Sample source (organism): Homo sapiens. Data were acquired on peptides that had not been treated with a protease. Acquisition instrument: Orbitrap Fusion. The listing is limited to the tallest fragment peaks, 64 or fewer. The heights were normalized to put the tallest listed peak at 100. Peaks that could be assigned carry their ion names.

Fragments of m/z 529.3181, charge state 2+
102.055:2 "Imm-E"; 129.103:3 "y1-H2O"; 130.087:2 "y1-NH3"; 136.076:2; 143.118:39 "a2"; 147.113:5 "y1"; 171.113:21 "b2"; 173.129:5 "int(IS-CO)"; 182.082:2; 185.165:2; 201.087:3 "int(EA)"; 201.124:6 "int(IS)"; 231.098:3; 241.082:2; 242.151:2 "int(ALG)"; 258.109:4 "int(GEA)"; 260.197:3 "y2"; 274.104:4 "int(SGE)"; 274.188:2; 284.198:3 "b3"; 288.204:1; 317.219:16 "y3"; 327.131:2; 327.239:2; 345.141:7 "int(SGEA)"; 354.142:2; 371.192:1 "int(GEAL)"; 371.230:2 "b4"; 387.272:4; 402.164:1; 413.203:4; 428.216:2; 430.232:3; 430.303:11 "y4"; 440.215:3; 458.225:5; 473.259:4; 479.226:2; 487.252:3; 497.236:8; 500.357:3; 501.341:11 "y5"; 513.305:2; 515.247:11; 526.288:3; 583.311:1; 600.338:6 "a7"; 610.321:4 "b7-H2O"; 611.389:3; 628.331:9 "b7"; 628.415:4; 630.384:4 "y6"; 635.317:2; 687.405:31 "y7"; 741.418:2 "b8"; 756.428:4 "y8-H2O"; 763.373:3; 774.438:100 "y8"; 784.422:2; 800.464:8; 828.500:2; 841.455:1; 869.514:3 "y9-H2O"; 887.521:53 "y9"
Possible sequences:
- AVISGEALGIK: 99%
Precursor mass error: +3.5 ppm; Explained intensity: 78%; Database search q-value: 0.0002; Species: Homo sapiens